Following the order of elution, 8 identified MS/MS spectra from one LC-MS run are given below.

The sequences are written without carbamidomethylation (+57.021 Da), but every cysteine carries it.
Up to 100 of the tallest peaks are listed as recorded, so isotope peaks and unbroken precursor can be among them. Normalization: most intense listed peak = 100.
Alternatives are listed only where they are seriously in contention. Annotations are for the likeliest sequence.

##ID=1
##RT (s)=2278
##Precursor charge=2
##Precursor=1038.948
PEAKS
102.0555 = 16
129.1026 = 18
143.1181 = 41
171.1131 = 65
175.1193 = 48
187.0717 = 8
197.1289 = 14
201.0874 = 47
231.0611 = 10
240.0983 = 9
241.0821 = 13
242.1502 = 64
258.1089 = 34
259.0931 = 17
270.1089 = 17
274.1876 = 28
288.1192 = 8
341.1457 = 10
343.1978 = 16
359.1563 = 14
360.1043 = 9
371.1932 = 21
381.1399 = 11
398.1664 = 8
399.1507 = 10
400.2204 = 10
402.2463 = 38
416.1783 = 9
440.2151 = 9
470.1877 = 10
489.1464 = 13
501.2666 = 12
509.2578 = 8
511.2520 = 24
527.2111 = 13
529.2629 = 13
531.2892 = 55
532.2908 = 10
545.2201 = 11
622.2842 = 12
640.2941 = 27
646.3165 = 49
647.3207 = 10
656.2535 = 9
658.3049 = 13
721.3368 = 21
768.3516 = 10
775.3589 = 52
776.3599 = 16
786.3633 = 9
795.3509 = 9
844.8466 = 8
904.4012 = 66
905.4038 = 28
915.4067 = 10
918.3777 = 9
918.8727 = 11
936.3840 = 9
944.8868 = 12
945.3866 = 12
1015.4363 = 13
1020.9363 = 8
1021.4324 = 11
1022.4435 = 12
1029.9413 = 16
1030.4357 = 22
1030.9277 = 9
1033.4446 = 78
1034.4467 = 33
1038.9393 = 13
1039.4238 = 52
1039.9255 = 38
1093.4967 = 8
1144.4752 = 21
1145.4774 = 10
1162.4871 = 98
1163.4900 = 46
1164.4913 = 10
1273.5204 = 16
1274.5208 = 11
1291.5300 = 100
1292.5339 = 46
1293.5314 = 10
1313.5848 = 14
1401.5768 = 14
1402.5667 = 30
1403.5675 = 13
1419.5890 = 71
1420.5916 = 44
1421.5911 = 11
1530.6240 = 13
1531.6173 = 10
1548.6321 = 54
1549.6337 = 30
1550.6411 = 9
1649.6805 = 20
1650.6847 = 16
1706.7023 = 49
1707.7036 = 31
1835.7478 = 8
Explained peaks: 102.0555 [E immonium] | 143.1181 [a2] | 171.1131 [b2] | 175.1193 [y1] | 187.0717 [EG internal] | 201.0874 [AE internal] | 240.0983 [EQ-H2O internal] | 241.0821 [EE-H2O internal] | 242.1502 [b3] | 258.1089 [EQ internal] | 259.0931 [EE internal] | 270.1089 [EGT-H2O internal] | 274.1876 [y2] | 288.1192 [EGT internal] | 341.1457 [TEQ-H2O internal] | 343.1978 [a4] | 359.1563 [TEQ internal] | 371.1932 [b4] | 402.2463 [y3] | 416.1783 [GTEQ internal] | 501.2666 [a6] | 511.2520 [b6-H2O] | 529.2629 [b6] | 531.2892 [y4] | 532.2908 [y4 isotope] | 640.2941 [b7-H2O] | 646.3165 [y5] | 647.3207 [y5 isotope] | 658.3049 [b7] | 768.3516 [b8-H2O] | 775.3589 [y6] | 776.3599 [y6 isotope] | 786.3633 [b8] | 844.8466 [y14-H2O^2] | 904.4012 [y7] | 905.4038 [y7 isotope] | 915.4067 [b9] | 918.3777 [y15^2] | 918.8727 [y15^2 isotope] | 944.8868 [y16-H2O^2] | 945.3866 [y16-H2O^2 isotope] | 1015.4363 [y8-H2O] | 1029.9413 [parent-H2O^2] | 1030.4357 [parent-H2O^2 isotope] | 1033.4446 [y8] | 1034.4467 [y8 isotope] | 1144.4752 [y9-H2O] | 1145.4774 [y9-H2O isotope] | 1162.4871 [y9] | 1163.4900 [y9 isotope] | 1164.4913 [y9 2nd isotope] | 1273.5204 [y10-H2O] | 1274.5208 [y10-H2O isotope] | 1291.5300 [y10] | 1292.5339 [y10 isotope] | 1293.5314 [y10 2nd isotope] | 1401.5768 [y11-H2O] | 1402.5667 [y11-NH3] | 1403.5675 [y11-NH3 isotope] | 1419.5890 [y11] | 1420.5916 [y11 isotope] | 1421.5911 [y11 2nd isotope] | 1530.6240 [y12-H2O] | 1531.6173 [y12-H2O isotope] | 1548.6321 [y12] | 1549.6337 [y12 isotope] | 1550.6411 [y12 2nd isotope] | 1649.6805 [y13] | 1650.6847 [y13 isotope] | 1706.7023 [y14] | 1707.7036 [y14 isotope] | 1835.7478 [y15]
Peptide call: GLAEGTEQEEEEEDEQVR
Chance of being right: 0.99

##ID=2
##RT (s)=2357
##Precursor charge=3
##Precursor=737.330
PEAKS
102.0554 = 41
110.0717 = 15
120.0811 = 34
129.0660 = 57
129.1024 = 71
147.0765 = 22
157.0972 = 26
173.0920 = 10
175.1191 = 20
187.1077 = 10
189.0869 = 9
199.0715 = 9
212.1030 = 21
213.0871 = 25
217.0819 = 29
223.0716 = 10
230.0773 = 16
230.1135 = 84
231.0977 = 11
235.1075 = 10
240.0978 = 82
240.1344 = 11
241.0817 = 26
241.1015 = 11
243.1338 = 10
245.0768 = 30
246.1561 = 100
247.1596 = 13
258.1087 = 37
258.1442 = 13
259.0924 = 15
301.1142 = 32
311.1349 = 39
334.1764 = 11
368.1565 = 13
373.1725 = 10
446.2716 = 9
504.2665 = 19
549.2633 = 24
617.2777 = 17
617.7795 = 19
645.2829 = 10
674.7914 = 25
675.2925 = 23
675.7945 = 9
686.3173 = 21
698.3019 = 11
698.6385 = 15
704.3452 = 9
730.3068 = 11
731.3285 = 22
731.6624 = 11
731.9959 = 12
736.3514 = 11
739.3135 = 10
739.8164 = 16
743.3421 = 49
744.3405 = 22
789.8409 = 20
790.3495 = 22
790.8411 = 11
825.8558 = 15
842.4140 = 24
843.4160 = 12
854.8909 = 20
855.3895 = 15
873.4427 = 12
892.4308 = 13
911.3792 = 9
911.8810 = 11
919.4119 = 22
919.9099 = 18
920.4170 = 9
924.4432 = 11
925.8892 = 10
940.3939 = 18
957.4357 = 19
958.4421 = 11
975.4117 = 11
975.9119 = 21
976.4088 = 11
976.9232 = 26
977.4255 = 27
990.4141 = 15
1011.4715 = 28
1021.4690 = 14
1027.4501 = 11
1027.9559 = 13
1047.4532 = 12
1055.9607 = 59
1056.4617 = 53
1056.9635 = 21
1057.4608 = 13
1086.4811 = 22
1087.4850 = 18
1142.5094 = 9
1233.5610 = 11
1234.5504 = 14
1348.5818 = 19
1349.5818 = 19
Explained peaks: 102.0554 [E immonium] | 129.1024 [a2] | 157.0972 [b2] | 240.1344 [b3-H2O] | 243.1338 [y2-H2O] | 258.1442 [b3] | 373.1725 [b4] | 504.2665 [y4] | 704.3452 [y6] | 731.3285 [parent-H2O^3] | 731.6624 [parent-H2O^3 isotope] | 731.9959 [parent-H2O^3 2nd isotope] | 854.8909 [y15^2] | 855.3895 [y15^2 isotope] | 892.4308 [y8] | 919.4119 [y16^2] | 919.9099 [y16^2 isotope] | 920.4170 [y16^2 2nd isotope] | 976.9232 [y17^2] | 977.4255 [y17^2 isotope] | 1021.4690 [y9] | 1027.4501 [y18^2] | 1027.9559 [y18^2 isotope] | 1047.4532 [y19-NH3^2] | 1055.9607 [y19^2] | 1056.4617 [y19^2 isotope] | 1056.9635 [y19^2 2nd isotope] | 1057.4608 [y19^2 3rd isotope]
Peptide call: VGTDEEEETAKESTAEKDEL
Chance of being right: 0.99

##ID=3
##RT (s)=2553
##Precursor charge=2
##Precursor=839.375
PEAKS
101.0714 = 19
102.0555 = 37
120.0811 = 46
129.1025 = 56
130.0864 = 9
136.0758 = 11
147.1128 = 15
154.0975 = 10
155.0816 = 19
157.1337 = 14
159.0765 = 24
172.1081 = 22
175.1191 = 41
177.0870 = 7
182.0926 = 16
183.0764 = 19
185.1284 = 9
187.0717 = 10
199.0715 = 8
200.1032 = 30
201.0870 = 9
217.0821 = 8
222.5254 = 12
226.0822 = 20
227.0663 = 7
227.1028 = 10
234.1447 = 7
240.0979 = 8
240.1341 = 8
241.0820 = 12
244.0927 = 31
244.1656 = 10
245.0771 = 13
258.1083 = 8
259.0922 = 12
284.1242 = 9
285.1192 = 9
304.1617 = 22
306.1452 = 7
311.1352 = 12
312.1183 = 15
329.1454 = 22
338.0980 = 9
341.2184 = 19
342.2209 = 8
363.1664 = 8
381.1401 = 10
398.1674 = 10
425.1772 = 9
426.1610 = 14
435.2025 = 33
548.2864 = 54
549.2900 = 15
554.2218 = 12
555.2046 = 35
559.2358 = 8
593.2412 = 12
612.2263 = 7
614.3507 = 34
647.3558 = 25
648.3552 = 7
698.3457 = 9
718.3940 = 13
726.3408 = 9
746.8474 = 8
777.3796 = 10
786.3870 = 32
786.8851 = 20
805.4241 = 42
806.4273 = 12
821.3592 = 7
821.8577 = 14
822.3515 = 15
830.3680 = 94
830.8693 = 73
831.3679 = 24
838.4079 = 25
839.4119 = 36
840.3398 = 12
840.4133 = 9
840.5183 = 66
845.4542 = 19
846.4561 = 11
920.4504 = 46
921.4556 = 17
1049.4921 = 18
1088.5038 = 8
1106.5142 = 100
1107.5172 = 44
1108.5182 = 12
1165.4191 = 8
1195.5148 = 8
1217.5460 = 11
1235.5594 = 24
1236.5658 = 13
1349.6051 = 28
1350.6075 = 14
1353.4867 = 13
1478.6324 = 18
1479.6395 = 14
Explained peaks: 101.0714 [a1] | 102.0555 [E immonium] | 159.0765 [SA internal] | 172.1081 [a2] | 175.1191 [y1] | 182.0926 [b2-H2O] | 183.0764 [b2-NH3] | 187.0717 [EG internal] | 200.1032 [b2] | 201.0870 [AE internal] | 217.0821 [ED-CO internal] | 226.0822 [EN-H2O internal] | 227.0663 [ED-H2O internal] | 244.0927 [EN internal] | 245.0771 [ED internal] | 304.1617 [y2] | 311.1352 [b3-H2O] | 312.1183 [b3-NH3] | 329.1454 [b3] | 425.1772 [b4-H2O] | 426.1610 [b4-NH3] | 435.2025 [y3] | 548.2864 [y4] | 549.2900 [y4 isotope] | 554.2218 [b5-H2O] | 555.2046 [b5-NH3] | 612.2263 [b6-NH3] | 647.3558 [y5] | 648.3552 [y5 isotope] | 718.3940 [y6] | 805.4241 [y7] | 806.4273 [y7 isotope] | 830.3680 [parent-H2O^2] | 830.8693 [parent-H2O^2 isotope] | 831.3679 [parent-H2O^2 2nd isotope] | 920.4504 [y8] | 921.4556 [y8 isotope] | 1049.4921 [y9] | 1088.5038 [y10-H2O] | 1106.5142 [y10] | 1107.5172 [y10 isotope] | 1108.5182 [y10 2nd isotope] | 1217.5460 [y11-H2O] | 1235.5594 [y11] | 1236.5658 [y11 isotope] | 1349.6051 [y12] | 1350.6075 [y12 isotope] | 1478.6324 [y13] | 1479.6395 [y13 isotope]
Peptide call: QAENEGEDSAVLMER
Chance of being right: 0.99

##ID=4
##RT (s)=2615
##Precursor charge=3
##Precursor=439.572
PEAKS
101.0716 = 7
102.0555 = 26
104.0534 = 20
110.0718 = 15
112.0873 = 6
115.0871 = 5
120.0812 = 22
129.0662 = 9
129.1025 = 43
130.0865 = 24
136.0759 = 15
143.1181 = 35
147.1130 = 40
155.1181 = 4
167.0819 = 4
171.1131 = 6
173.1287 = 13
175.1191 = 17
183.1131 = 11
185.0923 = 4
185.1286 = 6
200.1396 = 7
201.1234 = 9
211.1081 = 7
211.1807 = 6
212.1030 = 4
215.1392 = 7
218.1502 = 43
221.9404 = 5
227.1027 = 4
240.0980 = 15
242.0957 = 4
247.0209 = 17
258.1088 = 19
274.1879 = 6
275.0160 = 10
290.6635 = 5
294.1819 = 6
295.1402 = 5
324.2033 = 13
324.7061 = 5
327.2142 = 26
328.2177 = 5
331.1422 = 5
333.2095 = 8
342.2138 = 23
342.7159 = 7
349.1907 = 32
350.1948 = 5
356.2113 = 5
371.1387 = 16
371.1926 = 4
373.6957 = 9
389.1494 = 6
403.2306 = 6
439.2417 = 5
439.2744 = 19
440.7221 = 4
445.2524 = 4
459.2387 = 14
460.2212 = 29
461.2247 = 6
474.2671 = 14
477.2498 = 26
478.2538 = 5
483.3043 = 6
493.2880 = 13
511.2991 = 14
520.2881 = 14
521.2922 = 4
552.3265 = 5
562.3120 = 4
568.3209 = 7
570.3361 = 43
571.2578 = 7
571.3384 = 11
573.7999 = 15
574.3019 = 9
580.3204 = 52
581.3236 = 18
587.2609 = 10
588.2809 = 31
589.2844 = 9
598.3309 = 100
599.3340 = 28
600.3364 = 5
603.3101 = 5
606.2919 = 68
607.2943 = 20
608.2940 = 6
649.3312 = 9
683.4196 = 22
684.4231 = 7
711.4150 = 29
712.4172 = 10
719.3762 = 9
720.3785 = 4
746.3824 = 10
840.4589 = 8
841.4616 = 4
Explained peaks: 101.0716 [Q immonium] | 102.0555 [E immonium] | 104.0534 [M immonium] | 112.0873 [R-NH3 immonium] | 129.1025 [y1-H2O] | 130.0865 [y1-NH3] | 143.1181 [a2] | 147.1130 [y1] | 167.0819 [PS-H2O internal] | 171.1131 [b2] | 185.0923 [PS internal] | 200.1396 [y2-H2O] | 201.1234 [y2-NH3] | 218.1502 [y2] | 240.0980 [EQ-H2O internal] | 258.1088 [EQ internal] | 290.6635 [b6-H2O^2] | 295.1402 [y5-NH3^2] | 327.2142 [b3] | 328.2177 [b3 isotope] | 331.1422 [QMA internal] | 349.1907 [y3] | 350.1948 [y3 isotope] | 356.2113 [b7^2] | 371.1387 [EQM-H2O internal] | 371.1926 [LEQ internal] | 389.1494 [EQM internal] | 459.2387 [y4-H2O] | 460.2212 [y4-NH3] | 461.2247 [y4-NH3 isotope] | 477.2498 [y4] | 478.2538 [y4 isotope] | 483.3043 [a5] | 493.2880 [b5-H2O] | 511.2991 [b5] | 570.3361 [a6] | 571.3384 [a6 isotope] | 573.7999 [y10^2] | 574.3019 [y10^2 isotope] | 580.3204 [b6-H2O] | 581.3236 [b6-H2O isotope] | 588.2809 [y5-H2O] | 589.2844 [y5-H2O isotope] | 598.3309 [b6] | 599.3340 [b6 isotope] | 600.3364 [b6 2nd isotope] | 606.2919 [y5] | 607.2943 [y5 isotope] | 608.2940 [y5 2nd isotope] | 683.4196 [a7] | 684.4231 [a7 isotope] | 711.4150 [b7] | 712.4172 [b7 isotope] | 719.3762 [y6] | 720.3785 [y6 isotope] | 840.4589 [b8] | 841.4616 [b8 isotope]
Peptide call: GIRPSSLEQMAK
Chance of being right: 0.99

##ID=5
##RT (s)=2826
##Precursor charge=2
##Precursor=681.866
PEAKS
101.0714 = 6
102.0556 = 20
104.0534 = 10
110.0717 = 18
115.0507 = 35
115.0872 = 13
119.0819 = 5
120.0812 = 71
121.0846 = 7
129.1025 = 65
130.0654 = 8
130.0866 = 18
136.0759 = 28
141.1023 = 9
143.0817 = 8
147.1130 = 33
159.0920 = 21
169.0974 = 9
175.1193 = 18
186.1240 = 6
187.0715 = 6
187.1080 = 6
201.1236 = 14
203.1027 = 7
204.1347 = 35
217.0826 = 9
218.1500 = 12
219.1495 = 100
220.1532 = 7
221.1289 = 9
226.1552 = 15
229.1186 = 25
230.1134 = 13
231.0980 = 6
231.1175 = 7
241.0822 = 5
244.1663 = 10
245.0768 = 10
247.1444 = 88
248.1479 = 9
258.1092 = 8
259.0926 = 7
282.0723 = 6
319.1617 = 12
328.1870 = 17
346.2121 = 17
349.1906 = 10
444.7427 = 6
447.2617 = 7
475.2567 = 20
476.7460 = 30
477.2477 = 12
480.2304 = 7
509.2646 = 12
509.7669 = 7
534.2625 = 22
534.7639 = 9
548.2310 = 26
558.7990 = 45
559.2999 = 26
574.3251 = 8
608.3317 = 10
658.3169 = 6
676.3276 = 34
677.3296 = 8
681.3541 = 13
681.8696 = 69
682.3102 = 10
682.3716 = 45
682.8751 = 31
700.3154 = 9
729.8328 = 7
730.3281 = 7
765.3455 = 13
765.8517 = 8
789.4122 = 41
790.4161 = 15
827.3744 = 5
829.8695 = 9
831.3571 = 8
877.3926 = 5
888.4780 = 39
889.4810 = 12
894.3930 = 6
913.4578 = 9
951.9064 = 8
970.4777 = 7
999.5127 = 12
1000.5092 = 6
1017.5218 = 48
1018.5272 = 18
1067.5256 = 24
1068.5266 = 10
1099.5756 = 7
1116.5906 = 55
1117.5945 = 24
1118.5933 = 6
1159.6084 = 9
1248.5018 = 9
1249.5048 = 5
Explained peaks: 102.0556 [E immonium] | 120.0812 [F immonium] | 121.0846 [F immonium isotope] | 129.1025 [y1-H2O] | 130.0866 [y1-NH3] | 147.1130 [y1] | 186.1240 [y2-H2O] | 187.1080 [y2-NH3] | 201.1236 [VE-CO internal] | 204.1347 [y2] | 219.1495 [a2] | 220.1532 [a2 isotope] | 229.1186 [VE internal] | 247.1444 [b2] | 248.1479 [b2 isotope] | 319.1617 [y3] | 328.1870 [VVE internal] | 346.2121 [b3] | 444.7427 [y8^2] | 447.2617 [a4] | 475.2567 [b4] | 509.2646 [y9^2] | 509.7669 [y9^2 isotope] | 548.2310 [y5] | 558.7990 [y10^2] | 559.2999 [y10^2 isotope] | 574.3251 [b5] | 608.3317 [y11^2] | 658.3169 [y6-H2O] | 676.3276 [y6] | 677.3296 [y6 isotope] | 681.8696 [parent^2] | 682.3716 [parent^2 isotope] | 682.8751 [parent^2 2nd isotope] | 789.4122 [y7] | 790.4161 [y7 isotope] | 888.4780 [y8] | 889.4810 [y8 isotope] | 999.5127 [y9-H2O] | 1000.5092 [y9-H2O isotope] | 1017.5218 [y9] | 1018.5272 [y9 isotope] | 1116.5906 [y10] | 1117.5945 [y10 isotope] | 1118.5933 [y10 2nd isotope] | 1159.6084 [b10]
Peptide call: FVVEVIKNDDGK
Chance of being right: 0.99

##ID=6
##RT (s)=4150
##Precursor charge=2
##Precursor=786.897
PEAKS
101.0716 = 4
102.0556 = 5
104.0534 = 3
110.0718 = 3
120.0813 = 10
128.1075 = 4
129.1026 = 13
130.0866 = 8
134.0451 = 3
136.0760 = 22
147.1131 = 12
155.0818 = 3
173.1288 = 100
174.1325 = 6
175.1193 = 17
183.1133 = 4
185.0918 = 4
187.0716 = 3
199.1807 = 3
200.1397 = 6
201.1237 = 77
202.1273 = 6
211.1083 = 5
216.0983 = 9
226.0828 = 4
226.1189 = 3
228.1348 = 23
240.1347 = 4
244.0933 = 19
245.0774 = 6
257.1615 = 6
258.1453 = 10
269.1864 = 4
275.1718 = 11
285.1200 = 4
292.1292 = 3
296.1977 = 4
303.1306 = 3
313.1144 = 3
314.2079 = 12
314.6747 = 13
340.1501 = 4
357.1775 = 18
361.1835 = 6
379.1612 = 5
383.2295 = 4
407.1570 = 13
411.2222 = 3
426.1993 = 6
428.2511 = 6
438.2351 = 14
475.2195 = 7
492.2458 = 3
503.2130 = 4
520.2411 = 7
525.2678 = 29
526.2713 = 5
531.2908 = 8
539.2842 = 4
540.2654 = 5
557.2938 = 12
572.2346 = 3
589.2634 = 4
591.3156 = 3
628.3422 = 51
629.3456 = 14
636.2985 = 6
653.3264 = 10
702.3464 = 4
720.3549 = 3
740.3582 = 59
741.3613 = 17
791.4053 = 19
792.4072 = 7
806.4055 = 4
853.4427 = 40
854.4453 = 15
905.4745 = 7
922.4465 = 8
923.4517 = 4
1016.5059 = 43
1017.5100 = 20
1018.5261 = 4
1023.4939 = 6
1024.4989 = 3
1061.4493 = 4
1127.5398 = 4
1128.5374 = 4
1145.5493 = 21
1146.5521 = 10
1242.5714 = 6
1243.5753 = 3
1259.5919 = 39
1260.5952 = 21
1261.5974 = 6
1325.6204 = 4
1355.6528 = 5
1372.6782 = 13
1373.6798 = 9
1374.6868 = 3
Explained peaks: 101.0716 [Q immonium] | 102.0556 [E immonium] | 129.1026 [y1-H2O] | 130.0866 [y1-NH3] | 136.0760 [Y immonium] | 147.1131 [y1] | 173.1288 [a2] | 174.1325 [a2 isotope] | 183.1133 [b2-H2O] | 200.1397 [IN-CO internal] | 201.1237 [b2] | 202.1273 [b2 isotope] | 216.0983 [SQ internal] | 226.0828 [NE-H2O internal] | 228.1348 [IN internal] | 244.0933 [NE internal] | 257.1615 [y2-H2O] | 258.1453 [y2-NH3] | 275.1718 [y2] | 285.1200 [SQS-H2O internal] | 292.1292 [YQ internal] | 296.1977 [b3-H2O] | 303.1306 [SQS internal] | 314.2079 [b3] | 357.1775 [INE internal] | 379.1612 [QSY internal] | 407.1570 [NEY internal] | 411.2222 [b4-NH3] | 428.2511 [b4] | 438.2351 [y3] | 492.2458 [YLSQ internal] | 520.2411 [INEY internal] | 525.2678 [y4] | 526.2713 [y4 isotope] | 539.2842 [b5-H2O] | 540.2654 [b5-NH3] | 557.2938 [b5] | 636.2985 [y5-NH3] | 653.3264 [y5] | 702.3464 [b6-H2O] | 720.3549 [b6] | 740.3582 [y6] | 741.3613 [y6 isotope] | 853.4427 [y7] | 854.4453 [y7 isotope] | 1016.5059 [y8] | 1017.5100 [y8 isotope] | 1127.5398 [y9-H2O] | 1128.5374 [y9-H2O isotope] | 1145.5493 [y9] | 1146.5521 [y9 isotope] | 1242.5714 [y10-NH3] | 1243.5753 [y10-NH3 isotope] | 1259.5919 [y10] | 1260.5952 [y10 isotope] | 1261.5974 [y10 2nd isotope] | 1355.6528 [y11-NH3] | 1372.6782 [y11] | 1373.6798 [y11 isotope] | 1374.6868 [y11 2nd isotope]
Peptide call: SIINEYLSQSYQK
Chance of being right: 0.99

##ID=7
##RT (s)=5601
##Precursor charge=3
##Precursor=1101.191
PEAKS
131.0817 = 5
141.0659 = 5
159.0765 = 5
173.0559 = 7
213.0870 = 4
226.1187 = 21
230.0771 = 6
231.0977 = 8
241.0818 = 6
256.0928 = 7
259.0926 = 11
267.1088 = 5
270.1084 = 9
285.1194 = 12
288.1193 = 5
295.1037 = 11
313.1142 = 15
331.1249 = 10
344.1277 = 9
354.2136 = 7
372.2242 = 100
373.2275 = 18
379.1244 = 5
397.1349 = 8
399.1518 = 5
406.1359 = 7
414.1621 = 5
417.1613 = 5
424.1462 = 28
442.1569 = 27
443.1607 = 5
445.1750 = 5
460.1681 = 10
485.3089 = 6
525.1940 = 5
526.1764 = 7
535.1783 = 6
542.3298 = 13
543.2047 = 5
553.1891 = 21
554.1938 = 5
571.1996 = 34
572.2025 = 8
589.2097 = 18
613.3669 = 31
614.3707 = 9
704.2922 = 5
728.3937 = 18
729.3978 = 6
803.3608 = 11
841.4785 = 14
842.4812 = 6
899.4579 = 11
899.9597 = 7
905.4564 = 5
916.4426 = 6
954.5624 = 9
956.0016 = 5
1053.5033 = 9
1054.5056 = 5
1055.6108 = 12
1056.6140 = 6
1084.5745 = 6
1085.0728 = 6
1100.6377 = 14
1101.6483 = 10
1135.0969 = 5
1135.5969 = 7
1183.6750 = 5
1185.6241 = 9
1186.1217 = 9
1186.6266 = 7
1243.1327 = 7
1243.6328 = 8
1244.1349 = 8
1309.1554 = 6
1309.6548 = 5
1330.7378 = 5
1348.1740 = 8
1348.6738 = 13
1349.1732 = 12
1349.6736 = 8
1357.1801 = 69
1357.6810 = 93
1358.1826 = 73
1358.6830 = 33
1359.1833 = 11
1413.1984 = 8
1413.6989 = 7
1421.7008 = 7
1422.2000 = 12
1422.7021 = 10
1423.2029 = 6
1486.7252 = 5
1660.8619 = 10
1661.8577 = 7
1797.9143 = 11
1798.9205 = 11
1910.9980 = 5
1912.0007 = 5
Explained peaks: 131.0817 [GT-CO internal] | 141.0659 [GT-H2O internal] | 159.0765 [GT internal] | 173.0559 [b2] | 213.0870 [TE-H2O internal] | 226.1187 [PQ internal] | 230.0771 [b3] | 231.0977 [TE internal] | 241.0818 [EE-H2O internal] | 259.0926 [EE internal] | 270.1084 [GTE-H2O internal] | 288.1193 [GTE internal] | 313.1142 [b4-H2O] | 331.1249 [b4] | 344.1277 [PMD internal] | 354.2136 [y3-H2O] | 372.2242 [y3] | 373.2275 [y3 isotope] | 417.1613 [GTEE internal] | 442.1569 [b5-H2O] | 443.1607 [b5-H2O isotope] | 445.1750 [PMDT internal] | 460.1681 [b5] | 485.3089 [y4] | 542.3298 [y5] | 571.1996 [b6-H2O] | 572.2025 [b6-H2O isotope] | 589.2097 [b6] | 613.3669 [y6] | 614.3707 [y6 isotope] | 728.3937 [y7] | 729.3978 [y7 isotope] | 841.4785 [y8] | 842.4812 [y8 isotope] | 899.4579 [y16^2] | 899.9597 [y16^2 isotope] | 954.5624 [y9] | 956.0016 [y17^2] | 1055.6108 [y10] | 1056.6140 [y10 isotope] | 1084.5745 [y20^2] | 1085.0728 [y20^2 isotope] | 1135.0969 [y21^2] | 1135.5969 [y21^2 isotope] | 1183.6750 [y11] | 1185.6241 [y22^2] | 1186.1217 [y22^2 isotope] | 1186.6266 [y22^2 2nd isotope] | 1243.1327 [y23^2] | 1243.6328 [y23^2 isotope] | 1244.1349 [y23^2 2nd isotope] | 1330.7378 [y12] | 1348.1740 [y25-H2O^2] | 1348.6738 [y25-H2O^2 isotope] | 1349.1732 [y25-H2O^2 2nd isotope] | 1349.6736 [y25-H2O^2 3rd isotope] | 1357.1801 [y25^2] | 1357.6810 [y25^2 isotope] | 1358.1826 [y25^2 2nd isotope] | 1358.6830 [y25^2 3rd isotope] | 1421.7008 [y26^2] | 1422.2000 [y26^2 isotope] | 1422.7021 [y26^2 2nd isotope] | 1423.2029 [y26^2 3rd isotope] | 1660.8619 [y15] | 1661.8577 [y15 isotope] | 1797.9143 [y16] | 1798.9205 [y16 isotope] | 1910.9980 [y17] | 1912.0007 [y17 isotope]
Peptide call: GN[+0.9840]GTEEPMDTTSAVIHSENFQTLLDAGLPQK
Chance of being right: 0.99

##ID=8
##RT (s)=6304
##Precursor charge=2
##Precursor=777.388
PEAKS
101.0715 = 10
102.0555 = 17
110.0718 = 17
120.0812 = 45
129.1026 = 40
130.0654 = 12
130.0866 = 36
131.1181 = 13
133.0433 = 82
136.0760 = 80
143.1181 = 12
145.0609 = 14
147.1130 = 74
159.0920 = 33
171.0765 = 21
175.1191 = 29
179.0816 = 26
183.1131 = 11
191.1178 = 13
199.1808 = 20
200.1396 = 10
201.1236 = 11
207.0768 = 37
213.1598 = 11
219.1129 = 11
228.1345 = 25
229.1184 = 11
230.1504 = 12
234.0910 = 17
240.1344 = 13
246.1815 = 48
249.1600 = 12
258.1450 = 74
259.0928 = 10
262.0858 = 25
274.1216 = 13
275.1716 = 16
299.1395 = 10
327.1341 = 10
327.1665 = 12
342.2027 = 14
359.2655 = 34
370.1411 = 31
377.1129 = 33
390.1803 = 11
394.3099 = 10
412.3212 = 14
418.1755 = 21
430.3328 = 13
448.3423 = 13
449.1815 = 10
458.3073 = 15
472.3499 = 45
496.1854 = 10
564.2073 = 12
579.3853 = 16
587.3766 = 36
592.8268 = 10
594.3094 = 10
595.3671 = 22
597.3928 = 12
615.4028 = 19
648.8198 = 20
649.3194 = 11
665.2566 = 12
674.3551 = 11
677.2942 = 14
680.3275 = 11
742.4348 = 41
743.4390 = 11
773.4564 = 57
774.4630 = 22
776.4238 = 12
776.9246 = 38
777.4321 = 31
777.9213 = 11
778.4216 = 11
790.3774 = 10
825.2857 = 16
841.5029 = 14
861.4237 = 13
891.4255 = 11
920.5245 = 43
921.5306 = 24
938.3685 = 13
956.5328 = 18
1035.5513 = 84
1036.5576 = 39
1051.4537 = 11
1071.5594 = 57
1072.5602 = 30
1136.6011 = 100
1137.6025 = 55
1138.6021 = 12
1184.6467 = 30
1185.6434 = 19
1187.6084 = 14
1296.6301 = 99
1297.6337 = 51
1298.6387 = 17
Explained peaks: 120.0812 [F immonium] | 129.1026 [y1-H2O] | 130.0866 [y1-NH3] | 133.0433 [C(cam) immonium] | 145.0609 [b2] | 147.1130 [y1] | 159.0920 [W immonium] | 201.1236 [DL-CO internal] | 213.1598 [LV internal] | 229.1184 [DL internal] | 230.1504 [a3] | 234.0910 [CT-CO internal] | 240.1344 [b3-H2O] | 246.1815 [y2] | 258.1450 [b3] | 262.0858 [CT internal] | 274.1216 [IC internal] | 342.2027 [DLL internal] | 359.2655 [y3] | 377.1129 [CTD internal] | 390.1803 [a4] | 418.1755 [b4] | 449.1815 [DFW internal] | 472.3499 [y4] | 564.2073 [DFWD internal] | 587.3766 [y5] | 648.8198 [y10^2] | 649.3194 [y10^2 isotope] | 773.4564 [y6] | 774.4630 [y6 isotope] | 920.5245 [y7] | 921.5306 [y7 isotope] | 1035.5513 [y8] | 1036.5576 [y8 isotope] | 1136.6011 [y9] | 1137.6025 [y9 isotope] | 1138.6021 [y9 2nd isotope] | 1296.6301 [y10] | 1297.6337 [y10 isotope] | 1298.6387 [y10 2nd isotope]
Peptide call: SGICTDFWDLLVK
Chance of being right: 0.99

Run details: The sample derives from Homo sapiens. Experimental condition: material: bladder tissue; method: LC-MS/MS, Q Exactive HF. Ion dissociation was performed by HCD.